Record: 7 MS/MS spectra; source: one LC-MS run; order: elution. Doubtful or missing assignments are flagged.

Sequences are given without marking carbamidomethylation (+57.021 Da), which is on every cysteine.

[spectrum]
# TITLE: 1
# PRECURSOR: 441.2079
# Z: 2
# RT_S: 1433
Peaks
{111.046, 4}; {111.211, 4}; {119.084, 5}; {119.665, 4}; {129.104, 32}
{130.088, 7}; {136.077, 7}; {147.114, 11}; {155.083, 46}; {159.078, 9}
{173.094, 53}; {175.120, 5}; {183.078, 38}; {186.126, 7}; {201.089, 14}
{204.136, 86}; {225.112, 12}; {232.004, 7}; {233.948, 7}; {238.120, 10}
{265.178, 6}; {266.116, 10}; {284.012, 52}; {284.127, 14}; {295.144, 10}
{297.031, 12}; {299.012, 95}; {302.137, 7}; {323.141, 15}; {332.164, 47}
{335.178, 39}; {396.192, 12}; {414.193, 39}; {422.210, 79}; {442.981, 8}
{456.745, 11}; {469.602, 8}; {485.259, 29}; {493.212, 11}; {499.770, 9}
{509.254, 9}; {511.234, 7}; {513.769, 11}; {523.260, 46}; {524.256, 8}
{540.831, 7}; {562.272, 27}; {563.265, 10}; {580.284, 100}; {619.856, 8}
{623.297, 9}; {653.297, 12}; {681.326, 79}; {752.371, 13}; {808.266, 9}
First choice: EATGTSMGK (0.99)
Intensity explained: 57%
Protein's organism: Homo sapiens
Peak identities: 129.104: y1-H2O | 130.088: y1-NH3 | 147.114: y1 | 159.078: internal TG | 173.094: a2 | 183.078: b2-H2O | 186.126: y2-H2O | 201.089: b2 | 204.136: y2 | 284.127: b3-H2O | 302.137: b3 | 332.164: y7-H2O++ | 335.178: y3 | 422.210: y4 | 523.260: y5 | 562.272: y6-H2O | 580.284: y6 | 681.326: y7 | 752.371: y8

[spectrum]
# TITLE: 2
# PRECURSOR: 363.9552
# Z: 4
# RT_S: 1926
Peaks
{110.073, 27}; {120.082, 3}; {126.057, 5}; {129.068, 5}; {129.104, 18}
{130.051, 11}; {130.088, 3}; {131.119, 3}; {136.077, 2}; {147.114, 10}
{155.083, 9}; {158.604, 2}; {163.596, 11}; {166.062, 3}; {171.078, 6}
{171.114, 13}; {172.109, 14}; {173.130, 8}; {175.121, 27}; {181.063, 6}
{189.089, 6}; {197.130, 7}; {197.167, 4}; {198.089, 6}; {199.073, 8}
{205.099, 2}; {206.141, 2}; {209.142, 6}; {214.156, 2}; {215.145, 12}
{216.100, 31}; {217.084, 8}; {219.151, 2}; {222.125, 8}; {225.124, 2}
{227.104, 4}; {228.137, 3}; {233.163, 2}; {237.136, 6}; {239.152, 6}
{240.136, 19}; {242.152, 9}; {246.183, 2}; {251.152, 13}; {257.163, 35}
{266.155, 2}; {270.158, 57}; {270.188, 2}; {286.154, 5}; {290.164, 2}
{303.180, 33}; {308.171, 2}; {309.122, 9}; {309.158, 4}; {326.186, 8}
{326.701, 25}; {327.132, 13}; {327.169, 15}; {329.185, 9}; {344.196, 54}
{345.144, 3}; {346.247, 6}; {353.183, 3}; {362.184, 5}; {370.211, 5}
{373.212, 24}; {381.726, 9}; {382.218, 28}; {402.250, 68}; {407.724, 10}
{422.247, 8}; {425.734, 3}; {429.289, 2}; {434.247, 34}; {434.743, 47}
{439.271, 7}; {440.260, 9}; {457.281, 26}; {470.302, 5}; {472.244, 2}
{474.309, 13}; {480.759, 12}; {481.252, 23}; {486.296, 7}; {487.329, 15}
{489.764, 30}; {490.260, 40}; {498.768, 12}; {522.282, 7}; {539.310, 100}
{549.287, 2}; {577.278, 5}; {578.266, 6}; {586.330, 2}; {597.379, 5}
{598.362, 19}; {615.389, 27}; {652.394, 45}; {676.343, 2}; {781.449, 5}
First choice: KQSLQ[+0.9840]SQIHVQR (0.55); else KQSLQSQ[+0.9840]IHVQR (0.45)
The peaks do not settle the modification site.
Protein's organism: Homo sapiens
Peak identities, taking the likeliest candidate: 110.073: immonium H | 120.082: b2-H2O++ | 163.596: b3-H2O++ | 175.121: y1 | 189.089: internal Q[+0.9840]S-CO | 198.089: internal QS-H2O | 199.073: internal Q[+0.9840]S-H2O | 209.142: internal HV-CO | 214.156: internal QI-CO | 216.100: internal QS | 217.084: internal Q[+0.9840]S | 228.137: internal VQ | 237.136: internal HV | 239.152: b2-H2O | 240.136: b2-NH3 | 242.152: internal QI | 251.152: internal IH | 257.163: b2 | 270.158: y4++ | 286.154: y2-NH3 | 303.180: y2 | 326.186: b3-H2O | 326.701: y5++ | 327.132: internal Q[+0.9840]SQ-H2O | 327.169: b3-NH3 | 329.185: internal QSL | 344.196: b3 | 345.144: internal Q[+0.9840]SQ | 382.218: y6-NH3++ | 402.250: y3 | 425.734: y7-NH3++ | 429.289: a4 | 434.247: y7++ | 439.271: b4-H2O | 457.281: b4 | 489.764: y8-H2O++ | 490.260: y8-NH3++ | 498.768: y8++ | 522.282: y4-NH3 | 539.310: y4 | 586.330: b5 | 652.394: y5

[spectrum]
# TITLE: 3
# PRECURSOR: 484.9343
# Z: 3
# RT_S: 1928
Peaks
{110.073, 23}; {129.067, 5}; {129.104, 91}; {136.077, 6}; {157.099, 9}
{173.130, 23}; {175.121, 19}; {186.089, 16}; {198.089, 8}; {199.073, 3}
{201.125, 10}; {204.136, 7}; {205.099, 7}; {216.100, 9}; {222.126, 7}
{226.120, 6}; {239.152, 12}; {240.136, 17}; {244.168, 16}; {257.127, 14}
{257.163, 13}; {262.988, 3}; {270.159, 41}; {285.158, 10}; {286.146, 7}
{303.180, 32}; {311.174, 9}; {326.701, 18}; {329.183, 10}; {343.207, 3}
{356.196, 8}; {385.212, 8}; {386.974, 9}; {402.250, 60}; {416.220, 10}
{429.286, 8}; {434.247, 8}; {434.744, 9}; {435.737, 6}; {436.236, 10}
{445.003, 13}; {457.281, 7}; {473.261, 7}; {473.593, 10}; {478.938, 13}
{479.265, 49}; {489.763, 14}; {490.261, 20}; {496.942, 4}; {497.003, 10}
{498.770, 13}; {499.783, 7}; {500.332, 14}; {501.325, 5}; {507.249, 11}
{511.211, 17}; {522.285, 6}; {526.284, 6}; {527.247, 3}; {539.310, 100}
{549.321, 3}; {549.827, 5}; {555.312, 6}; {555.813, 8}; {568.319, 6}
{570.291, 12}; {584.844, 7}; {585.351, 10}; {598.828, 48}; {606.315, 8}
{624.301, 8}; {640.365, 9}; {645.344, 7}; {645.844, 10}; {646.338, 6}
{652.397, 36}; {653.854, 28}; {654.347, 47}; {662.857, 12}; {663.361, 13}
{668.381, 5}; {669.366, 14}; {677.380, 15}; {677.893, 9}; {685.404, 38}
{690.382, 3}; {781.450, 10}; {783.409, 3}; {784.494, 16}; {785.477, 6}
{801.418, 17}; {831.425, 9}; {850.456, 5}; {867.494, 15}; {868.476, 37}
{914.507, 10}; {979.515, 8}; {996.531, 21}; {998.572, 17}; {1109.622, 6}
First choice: KQSLQSQ[+0.9840]IHVQR (0.85)
Intensity explained: 58%
Protein's organism: Homo sapiens
Peak identities: 110.073: immonium H | 173.130: internal SL-CO | 175.121: y1 | 198.089: internal QS-H2O | 201.125: internal SL | 216.100: internal QS | 239.152: b2-H2O | 240.136: b2-NH3 | 257.163: b2 | 270.159: y4++ | 303.180: y2 | 311.174: internal QSL-H2O | 326.701: y5++ | 329.183: internal QSL | 402.250: y3 | 416.220: internal SLQS | 429.286: a4 | 434.744: y7++ | 457.281: b4 | 478.938: precursor-H2O+++ | 479.265: precursor-NH3+++ | 489.763: y8-H2O++ | 490.261: y8-NH3++ | 498.770: y8++ | 522.285: y4-NH3 | 526.284: b9++ | 539.310: y4 | 555.312: y9++ | 555.813: y9++ isotope | 568.319: b5-NH3 | 598.828: y10++ | 652.397: y5 | 653.854: y11-H2O++ | 654.347: y11-NH3++ | 662.857: y11++ | 663.361: y11++ isotope | 783.409: b7-H2O | 801.418: b7 | 850.456: y7-H2O | 868.476: y7 | 914.507: b8 | 996.531: y8 | 1109.622: y9

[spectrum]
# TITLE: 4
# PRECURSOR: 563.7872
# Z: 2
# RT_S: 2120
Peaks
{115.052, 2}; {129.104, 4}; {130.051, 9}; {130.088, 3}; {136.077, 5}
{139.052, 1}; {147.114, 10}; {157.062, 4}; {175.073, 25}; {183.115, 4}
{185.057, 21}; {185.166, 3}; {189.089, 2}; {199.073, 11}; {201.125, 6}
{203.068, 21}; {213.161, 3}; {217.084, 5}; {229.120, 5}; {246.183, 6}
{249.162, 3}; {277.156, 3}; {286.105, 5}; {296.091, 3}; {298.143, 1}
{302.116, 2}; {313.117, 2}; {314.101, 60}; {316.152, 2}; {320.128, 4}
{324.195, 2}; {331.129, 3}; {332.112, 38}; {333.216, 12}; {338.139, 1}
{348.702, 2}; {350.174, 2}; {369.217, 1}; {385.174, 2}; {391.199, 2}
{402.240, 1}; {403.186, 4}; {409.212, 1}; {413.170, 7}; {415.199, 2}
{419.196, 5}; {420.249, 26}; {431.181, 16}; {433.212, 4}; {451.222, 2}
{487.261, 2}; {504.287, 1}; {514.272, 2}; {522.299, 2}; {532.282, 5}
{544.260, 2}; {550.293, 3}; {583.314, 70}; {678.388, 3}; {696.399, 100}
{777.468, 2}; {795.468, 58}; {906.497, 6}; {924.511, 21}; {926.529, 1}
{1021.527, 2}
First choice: DSQ[+0.9840]VIYSSVK (0.99)
Intensity explained: 88%
Protein's organism: Homo sapiens
Peak identities: 129.104: y1-H2O | 130.088: y1-NH3 | 136.077: immonium Y | 147.114: y1 | 175.073: a2 | 185.057: b2-H2O | 185.166: internal VI-CO | 189.089: internal SQ[+0.9840]-CO | 199.073: internal SQ[+0.9840]-H2O | 201.125: internal Q[+0.9840]V-CO | 203.068: b2 | 213.161: internal VI | 217.084: internal SQ[+0.9840] | 229.120: internal Q[+0.9840]V | 246.183: y2 | 249.162: internal IY-CO | 277.156: internal IY | 298.143: internal SQ[+0.9840]V-H2O | 314.101: b3-H2O | 316.152: internal SQ[+0.9840]V | 320.128: internal YSS-H2O | 332.112: b3 | 333.216: y3 | 338.139: internal YSS | 348.702: y6++ | 402.240: y4-H2O | 403.186: a4 | 413.170: b4-H2O | 420.249: y4 | 431.181: b4 | 451.222: internal IYSS | 544.260: b5 | 583.314: y5 | 678.388: y6-H2O | 696.399: y6 | 795.468: y7 | 906.497: y8-H2O | 924.511: y8

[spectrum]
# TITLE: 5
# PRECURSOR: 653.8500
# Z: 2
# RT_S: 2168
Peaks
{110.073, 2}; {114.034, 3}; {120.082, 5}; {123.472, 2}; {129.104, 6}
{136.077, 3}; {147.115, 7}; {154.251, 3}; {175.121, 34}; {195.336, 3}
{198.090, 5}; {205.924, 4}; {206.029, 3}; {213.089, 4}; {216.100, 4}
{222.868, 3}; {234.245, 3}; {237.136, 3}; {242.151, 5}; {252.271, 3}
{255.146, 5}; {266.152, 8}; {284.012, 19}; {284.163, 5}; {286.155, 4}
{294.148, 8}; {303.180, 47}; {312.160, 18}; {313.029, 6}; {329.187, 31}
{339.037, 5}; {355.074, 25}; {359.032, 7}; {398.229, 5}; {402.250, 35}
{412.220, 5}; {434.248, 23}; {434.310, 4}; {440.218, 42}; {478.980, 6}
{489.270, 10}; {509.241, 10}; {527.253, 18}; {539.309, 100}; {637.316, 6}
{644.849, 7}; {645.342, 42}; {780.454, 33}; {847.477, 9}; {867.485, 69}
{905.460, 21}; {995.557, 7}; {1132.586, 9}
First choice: [-17.0265]-QSLQSQIHVQR (0.99)
Intensity explained: 79%
Protein's organism: Homo sapiens
Peak identities: 110.073: immonium H | 175.121: y1 | 198.090: internal QS-H2O | 216.100: internal QS | 237.136: internal HV | 242.151: internal LQ | 284.163: a3 | 286.155: y2-NH3 | 294.148: b3-H2O | 303.180: y2 | 312.160: b3 | 329.187: internal SLQ | 402.250: y3 | 412.220: a4 | 434.248: y7++ | 440.218: b4 | 489.270: y8-H2O++ | 509.241: b5-H2O | 527.253: b5 | 539.309: y4 | 644.849: precursor-H2O++ | 645.342: precursor-NH3++ | 780.454: y6 | 867.485: y7 | 905.460: b8 | 995.557: y8 | 1132.586: b10

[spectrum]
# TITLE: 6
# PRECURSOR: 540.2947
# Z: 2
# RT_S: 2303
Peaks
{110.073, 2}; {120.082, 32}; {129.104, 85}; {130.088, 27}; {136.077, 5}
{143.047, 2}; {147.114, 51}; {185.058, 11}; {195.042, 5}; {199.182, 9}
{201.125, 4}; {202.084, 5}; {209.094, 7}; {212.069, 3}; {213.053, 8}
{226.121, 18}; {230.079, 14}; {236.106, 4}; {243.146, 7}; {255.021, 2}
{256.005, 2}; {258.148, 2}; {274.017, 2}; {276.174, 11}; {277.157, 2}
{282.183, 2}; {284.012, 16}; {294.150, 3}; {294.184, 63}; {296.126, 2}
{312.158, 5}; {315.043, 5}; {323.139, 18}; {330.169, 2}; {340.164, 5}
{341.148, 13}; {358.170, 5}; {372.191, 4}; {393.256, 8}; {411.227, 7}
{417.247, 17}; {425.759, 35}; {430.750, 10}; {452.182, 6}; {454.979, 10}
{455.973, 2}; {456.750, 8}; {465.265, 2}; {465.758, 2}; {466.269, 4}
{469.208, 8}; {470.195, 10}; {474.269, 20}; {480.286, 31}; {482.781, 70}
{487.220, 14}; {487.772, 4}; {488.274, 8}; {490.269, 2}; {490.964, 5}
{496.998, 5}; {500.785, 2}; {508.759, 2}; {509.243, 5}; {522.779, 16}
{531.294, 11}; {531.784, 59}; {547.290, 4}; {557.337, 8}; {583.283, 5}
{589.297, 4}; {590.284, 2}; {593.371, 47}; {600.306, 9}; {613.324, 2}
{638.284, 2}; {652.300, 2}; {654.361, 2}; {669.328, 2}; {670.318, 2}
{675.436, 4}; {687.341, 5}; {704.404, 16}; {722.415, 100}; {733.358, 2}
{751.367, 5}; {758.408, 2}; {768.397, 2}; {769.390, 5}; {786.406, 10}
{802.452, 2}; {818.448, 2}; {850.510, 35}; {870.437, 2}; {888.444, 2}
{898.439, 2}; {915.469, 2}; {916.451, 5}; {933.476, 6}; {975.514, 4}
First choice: DNKELSVFK (0.99)
Intensity explained: 76%
Protein's organism: Homo sapiens
Peak identities: 120.082: immonium F | 129.104: y1-H2O | 130.088: y1-NH3 | 147.114: y1 | 201.125: internal LS | 202.084: a2 | 212.069: b2-H2O | 213.053: b2-NH3 | 230.079: b2 | 243.146: internal NK | 258.148: internal KE | 276.174: y2-H2O | 277.157: y2-NH3 | 294.184: y2 | 312.158: internal ELS-H2O | 330.169: internal ELS | 340.164: b3-H2O | 341.148: b3-NH3 | 372.191: internal NKE | 393.256: y3 | 417.247: y7-NH3++ | 425.759: y7++ | 469.208: b4-H2O | 470.195: b4-NH3 | 474.269: y8-NH3++ | 480.286: y4 | 482.781: y8++ | 487.220: b4 | 531.294: precursor-H2O++ | 531.784: precursor-NH3++ | 583.283: b5-NH3 | 593.371: y5 | 600.306: b5 | 669.328: b6-H2O | 687.341: b6 | 704.404: y6-H2O | 722.415: y6 | 758.408: a7 | 768.397: b7-H2O | 786.406: b7 | 850.510: y7 | 915.469: b8-H2O | 916.451: b8-NH3 | 933.476: b8

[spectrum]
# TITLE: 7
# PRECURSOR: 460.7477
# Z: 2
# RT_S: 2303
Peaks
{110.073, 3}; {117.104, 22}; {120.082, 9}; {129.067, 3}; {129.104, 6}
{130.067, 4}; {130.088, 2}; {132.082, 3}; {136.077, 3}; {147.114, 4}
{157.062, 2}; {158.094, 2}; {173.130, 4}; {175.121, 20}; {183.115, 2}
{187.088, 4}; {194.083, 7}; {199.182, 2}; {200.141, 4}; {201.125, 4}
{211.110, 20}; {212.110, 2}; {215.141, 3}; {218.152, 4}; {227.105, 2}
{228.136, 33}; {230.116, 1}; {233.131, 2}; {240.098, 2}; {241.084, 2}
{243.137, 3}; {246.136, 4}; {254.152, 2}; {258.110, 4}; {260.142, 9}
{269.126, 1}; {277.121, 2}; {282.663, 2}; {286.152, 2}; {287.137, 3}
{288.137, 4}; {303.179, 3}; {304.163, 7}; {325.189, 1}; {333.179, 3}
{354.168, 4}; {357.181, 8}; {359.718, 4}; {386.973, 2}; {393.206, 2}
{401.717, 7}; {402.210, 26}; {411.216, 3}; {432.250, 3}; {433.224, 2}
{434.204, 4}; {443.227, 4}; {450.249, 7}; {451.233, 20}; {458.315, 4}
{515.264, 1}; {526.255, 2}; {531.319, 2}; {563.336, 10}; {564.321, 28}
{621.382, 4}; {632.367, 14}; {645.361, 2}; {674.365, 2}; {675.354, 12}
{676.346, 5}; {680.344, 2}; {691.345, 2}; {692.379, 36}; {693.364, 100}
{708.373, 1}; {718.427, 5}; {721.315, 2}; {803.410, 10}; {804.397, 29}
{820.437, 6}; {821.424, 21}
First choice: VQELFQ[+0.9840]R (0.99)
Intensity explained: 61%
Protein's organism: Homo sapiens
Peak identities: 120.082: immonium F | 158.094: y1-NH3 | 175.121: y1 | 200.141: a2 | 211.110: b2-NH3 | 215.141: internal EL-CO | 228.136: b2 | 230.116: internal QE-CO | 240.098: internal QE-H2O | 243.137: internal EL | 258.110: internal QE | 277.121: internal FQ[+0.9840] | 282.663: y4++ | 286.152: y2-H2O | 287.137: y2-NH3 | 304.163: y2 | 357.181: b3 | 402.210: y6-H2O++ | 411.216: y6++ | 433.224: y3-H2O | 434.204: y3-NH3 | 451.233: y3 | 564.321: y4 | 675.354: y5-H2O | 693.364: y5 | 803.410: y6-H2O | 804.397: y6-NH3 | 821.424: y6

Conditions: Organism: Homo sapiens. Digestion protease: trypsin. Ions fragmented via HCD.